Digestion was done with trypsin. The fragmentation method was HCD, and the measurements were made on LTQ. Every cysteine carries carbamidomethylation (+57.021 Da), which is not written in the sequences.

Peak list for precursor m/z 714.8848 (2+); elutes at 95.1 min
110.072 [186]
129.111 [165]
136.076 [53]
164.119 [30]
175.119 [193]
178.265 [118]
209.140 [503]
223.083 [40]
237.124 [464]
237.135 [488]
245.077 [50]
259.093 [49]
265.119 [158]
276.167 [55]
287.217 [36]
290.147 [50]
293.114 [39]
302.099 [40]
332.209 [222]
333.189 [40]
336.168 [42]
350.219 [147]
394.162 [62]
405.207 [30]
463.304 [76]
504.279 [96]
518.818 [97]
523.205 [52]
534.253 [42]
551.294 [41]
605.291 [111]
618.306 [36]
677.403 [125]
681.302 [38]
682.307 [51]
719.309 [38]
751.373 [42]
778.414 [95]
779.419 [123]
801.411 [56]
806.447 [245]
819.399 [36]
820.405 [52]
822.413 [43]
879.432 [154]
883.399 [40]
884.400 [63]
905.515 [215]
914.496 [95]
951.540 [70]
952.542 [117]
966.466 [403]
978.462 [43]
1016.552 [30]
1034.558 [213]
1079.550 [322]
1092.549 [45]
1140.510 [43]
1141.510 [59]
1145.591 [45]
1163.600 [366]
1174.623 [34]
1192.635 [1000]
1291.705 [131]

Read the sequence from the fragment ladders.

Since the precursor at m/z 714.8848 has charge 2+, its neutral mass is 1427.755 Da.

y fragments, read from the C-terminus, starting with one water and one proton (19.018):
y1 175.119: +156.101 = R
y2 276.167: +101.048 = T
y3 333.189: +57.022 = G
y5 551.294: +218.105 = a gap consistent with A + F
y7 751.373: +200.079 = a gap consistent with A + E
y8 822.413: +71.040 = A
y9 879.432: +57.019 = G
y10 966.466: +87.034 = S
y11 1079.550: +113.084 = L/I
y12 1192.635: +113.085 = L/I
y13 1291.705: +99.070 = V
What remains between the final y ion and the whole peptide (MH+)? 137.06 = H

b ions read from the N-terminal end; the starting point is a proton (1.007):
b2 237.135: +236.128 = a gap consistent with H + V
b3 350.219: +113.084 = L/I
b4 463.304: +113.085 = L/I

Reading, N- to C-terminus: HVLLSGA<200.079><218.105>GTR (unresolved stretches are given as masses). Leu and Ile weigh the same, so both are written L.

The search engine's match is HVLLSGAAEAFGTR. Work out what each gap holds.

200.079: AE, 200.080 by calculation
218.105: AF, 218.106 by calculation
The whole peptide comes to 1427.752 Da, against 1427.755 measured.

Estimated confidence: 99%
Ion assignments:
ion	m/z
y1	175.119
y2	276.167
y3	333.189
y5	551.294
y7	751.373
y8	822.413
y9	879.432
y10	966.466
y11	1079.550
y12	1192.635
y13	1291.705
b2	237.135
b3	350.219
b4	463.304
y12-18	1174.623
b3-18	332.209
a2	209.140
imm(H)	110.072